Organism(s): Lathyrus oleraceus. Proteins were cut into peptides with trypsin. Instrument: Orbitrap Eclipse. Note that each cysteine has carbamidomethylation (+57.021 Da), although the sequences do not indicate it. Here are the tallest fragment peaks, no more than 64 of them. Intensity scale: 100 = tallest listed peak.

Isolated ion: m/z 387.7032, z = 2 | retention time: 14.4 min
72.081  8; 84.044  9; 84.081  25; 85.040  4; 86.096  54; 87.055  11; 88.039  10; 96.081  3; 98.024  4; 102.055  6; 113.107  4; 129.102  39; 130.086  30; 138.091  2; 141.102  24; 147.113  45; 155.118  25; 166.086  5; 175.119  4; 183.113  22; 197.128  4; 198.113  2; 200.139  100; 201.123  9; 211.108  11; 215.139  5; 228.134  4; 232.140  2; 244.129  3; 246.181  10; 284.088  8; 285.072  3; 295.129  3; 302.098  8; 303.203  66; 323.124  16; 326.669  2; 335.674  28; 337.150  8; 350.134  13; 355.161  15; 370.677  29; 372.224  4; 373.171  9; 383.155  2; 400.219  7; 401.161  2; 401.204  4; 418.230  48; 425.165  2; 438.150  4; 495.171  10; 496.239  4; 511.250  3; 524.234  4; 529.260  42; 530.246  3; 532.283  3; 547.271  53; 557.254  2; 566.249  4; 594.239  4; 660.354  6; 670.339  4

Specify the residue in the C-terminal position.
That is lysine (K).

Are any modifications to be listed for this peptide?
Yes, namely deamidation on N4.

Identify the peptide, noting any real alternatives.
NIEN(+0.98)GVK
Posterior probability: 99%

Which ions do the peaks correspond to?
147.113 is y1, 246.181 is y2, 303.203 is y3, 418.230 is y4, 547.271 is y5, 660.354 is y6, 228.134 is b2, 129.102 is y1-H2O, 130.086 is y1-NH3, 400.219 is y4-H2O, 401.204 is y4-NH3, 529.260 is y5-H2O, 530.246 is y5-NH3, 211.108 is b2-NH3, 87.055 is a1, 200.139 is a2, 284.088 is internal EN(+0.98)G-H2O, 302.098 is internal EN(+0.98)G, 72.081 is Imm-V, 84.044 is Imm-E-H2O, 84.081 is Imm-K-NH3, 86.096 is Imm-L/I, 102.055 is Imm-E

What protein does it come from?
SAM domain-containing protein (KIW84_052208, A0A9D4WM32, Pisum sativum), residues 35 to 41 (shared; other genes: 5).